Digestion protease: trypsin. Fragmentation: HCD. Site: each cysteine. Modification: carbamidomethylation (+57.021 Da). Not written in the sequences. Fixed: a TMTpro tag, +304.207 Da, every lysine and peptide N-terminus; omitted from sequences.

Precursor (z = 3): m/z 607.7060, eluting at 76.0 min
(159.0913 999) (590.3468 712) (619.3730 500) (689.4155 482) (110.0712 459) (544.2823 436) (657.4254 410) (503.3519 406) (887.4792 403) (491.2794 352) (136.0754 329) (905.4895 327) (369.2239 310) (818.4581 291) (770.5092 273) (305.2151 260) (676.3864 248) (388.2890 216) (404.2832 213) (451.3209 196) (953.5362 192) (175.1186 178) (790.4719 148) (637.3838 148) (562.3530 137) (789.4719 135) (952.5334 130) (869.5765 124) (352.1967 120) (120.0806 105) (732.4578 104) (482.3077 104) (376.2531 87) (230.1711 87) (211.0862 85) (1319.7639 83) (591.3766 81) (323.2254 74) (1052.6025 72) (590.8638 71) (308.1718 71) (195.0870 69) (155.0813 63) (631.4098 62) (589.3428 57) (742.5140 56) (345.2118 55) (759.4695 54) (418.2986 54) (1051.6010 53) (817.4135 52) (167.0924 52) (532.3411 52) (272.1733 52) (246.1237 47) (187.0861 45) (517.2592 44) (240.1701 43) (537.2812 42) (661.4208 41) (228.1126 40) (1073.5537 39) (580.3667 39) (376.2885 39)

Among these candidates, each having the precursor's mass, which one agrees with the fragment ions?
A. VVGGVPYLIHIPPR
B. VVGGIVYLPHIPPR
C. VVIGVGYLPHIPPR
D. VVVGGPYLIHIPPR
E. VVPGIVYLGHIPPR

Candidate E.

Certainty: high
Ion assignments: y1 at 175.12, y2 at 272.17, y3 at 369.22, y4 at 482.31, y5 at 619.37, y6 at 676.39, y7 at 789.47, y8 at 952.53, y9 at 1051.60, b1 at 404.28, b2 at 503.35, b4 at 657.43, b5 at 770.51, b6 at 869.58, y3-NH3 at 352.20, a1 at 376.29, a5 at 742.51, internal-LGH at 308.17, immonium H at 110.07, immonium Y at 136.08, intact tag at 305.22